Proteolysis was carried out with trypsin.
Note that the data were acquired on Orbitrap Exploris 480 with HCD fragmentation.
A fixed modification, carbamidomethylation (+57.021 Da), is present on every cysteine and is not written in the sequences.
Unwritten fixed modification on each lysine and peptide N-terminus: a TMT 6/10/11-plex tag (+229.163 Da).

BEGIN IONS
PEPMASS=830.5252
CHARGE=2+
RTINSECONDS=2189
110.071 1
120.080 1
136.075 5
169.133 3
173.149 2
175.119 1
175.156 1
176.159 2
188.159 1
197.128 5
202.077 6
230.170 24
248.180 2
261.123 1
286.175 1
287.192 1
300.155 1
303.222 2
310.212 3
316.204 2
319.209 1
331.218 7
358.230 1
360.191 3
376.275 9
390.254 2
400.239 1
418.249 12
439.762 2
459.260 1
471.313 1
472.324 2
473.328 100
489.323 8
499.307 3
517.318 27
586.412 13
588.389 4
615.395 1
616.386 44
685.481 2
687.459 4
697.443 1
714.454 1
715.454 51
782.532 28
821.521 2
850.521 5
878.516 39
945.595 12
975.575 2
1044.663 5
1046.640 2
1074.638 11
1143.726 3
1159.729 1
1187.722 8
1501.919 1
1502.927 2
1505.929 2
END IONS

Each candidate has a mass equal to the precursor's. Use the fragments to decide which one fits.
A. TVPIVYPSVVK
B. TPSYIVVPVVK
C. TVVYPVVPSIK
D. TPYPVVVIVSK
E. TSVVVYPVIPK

It's E: TSVVVYPVIPK.

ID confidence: 99%
Annotated peaks: 136.08 immonium Y | 169.13 int PV-CO | 197.13 int PV | 230.17 cleaved tag | 261.12 int YP | 286.18 int SVV | 303.22 a1 | 310.21 int PVI | 331.22 b1 | 360.19 int VYP | 376.28 y1 | 390.25 a2 | 400.24 b2-H2O | 418.25 b2 | 459.26 int VVYP | 473.33 y2 | 489.32 a3 | 499.31 b3-H2O | 517.32 b3 | 586.41 y3 | 588.39 a4 | 616.39 b4 | 685.48 y4 | 687.46 a5 | 697.44 b5-H2O | 715.45 b5 | 782.53 y5 | 821.52 precursor-H2O²⁺ | 850.52 a6 | 878.52 b6 | 945.60 y6 | 975.58 b7 | 1044.66 y7 | 1046.64 a8 | 1074.64 b8 | 1143.73 y8 | 1159.73 a9 | 1187.72 b9